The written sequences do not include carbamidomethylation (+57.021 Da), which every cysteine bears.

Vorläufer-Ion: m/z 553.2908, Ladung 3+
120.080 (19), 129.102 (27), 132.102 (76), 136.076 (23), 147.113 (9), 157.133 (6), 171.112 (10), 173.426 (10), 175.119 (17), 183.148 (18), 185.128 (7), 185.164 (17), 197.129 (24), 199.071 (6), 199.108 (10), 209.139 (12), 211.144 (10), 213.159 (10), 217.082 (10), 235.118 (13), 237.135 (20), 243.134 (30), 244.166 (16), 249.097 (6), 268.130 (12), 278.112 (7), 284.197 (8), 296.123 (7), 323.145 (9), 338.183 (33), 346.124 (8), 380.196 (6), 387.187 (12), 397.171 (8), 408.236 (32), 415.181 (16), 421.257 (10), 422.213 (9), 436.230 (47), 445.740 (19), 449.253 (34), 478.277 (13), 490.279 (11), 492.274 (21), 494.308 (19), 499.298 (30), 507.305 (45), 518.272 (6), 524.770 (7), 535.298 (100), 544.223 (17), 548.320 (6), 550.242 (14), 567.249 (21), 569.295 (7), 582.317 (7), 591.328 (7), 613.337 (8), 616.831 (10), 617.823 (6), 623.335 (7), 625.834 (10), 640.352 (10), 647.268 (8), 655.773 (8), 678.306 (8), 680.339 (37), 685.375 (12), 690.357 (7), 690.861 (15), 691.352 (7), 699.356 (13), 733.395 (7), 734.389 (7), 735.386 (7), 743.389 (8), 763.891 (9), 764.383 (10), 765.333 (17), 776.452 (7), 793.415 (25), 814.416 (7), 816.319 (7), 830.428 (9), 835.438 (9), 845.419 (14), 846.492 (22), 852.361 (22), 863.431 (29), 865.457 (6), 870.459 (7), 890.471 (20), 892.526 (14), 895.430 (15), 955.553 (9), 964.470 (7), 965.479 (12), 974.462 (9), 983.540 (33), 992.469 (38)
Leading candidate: LGQHVPTLHPTSEEL (confident, 99%)
PTMs: none
Mass error: +2.1 ppm
Cleavages seen: 10 of 14
Stretches of unproven order: L1-G2, P6-T7, P10-T11, S12-E13
Fragment ions: 535.298 (b5), 132.102 (y1), 436.230 (b4), 507.305 (a5), 680.339 (y12(2+)), 449.253 (int. PTLH), 983.540 (b9), 408.236 (a4), 243.134 (y2-H2O), 846.492 (b8), 492.274 (b9(2+)), 544.223 (int. PTSEE), 415.181 (int. PTSE), 690.861 (b13-NH3(2+)), 699.356 (b13(2+)), 764.383 (y14-NH3(2+)), 171.112 (b2), 625.834 (b12-H2O(2+)), 422.213 (int. GQHV), 955.553 (a9), 763.891 (b14(2+)), 323.145 (int. GQH), 346.124 (int. SEE), 591.328 (b11(2+)), 733.395 (b7), 735.386 (y13-H2O(2+)), 582.317 (b11-H2O(2+)), 690.357 (b13-H2O(2+)), 518.272 (b5-NH3)

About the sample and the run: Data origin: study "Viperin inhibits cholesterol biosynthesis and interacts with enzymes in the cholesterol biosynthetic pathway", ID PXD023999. Organism: Homo sapiens. Recorded for this sample: strain: HEK293T; material: cells; genotype: 3x-FLAG-viperin overexpression; treatment: anti-FLAG pull-down; extract: anti-FLAG immunoprecipitation. Cleavage enzyme: trypsin. The fragmentation method was HCD, and the measurements were made on Orbitrap Fusion.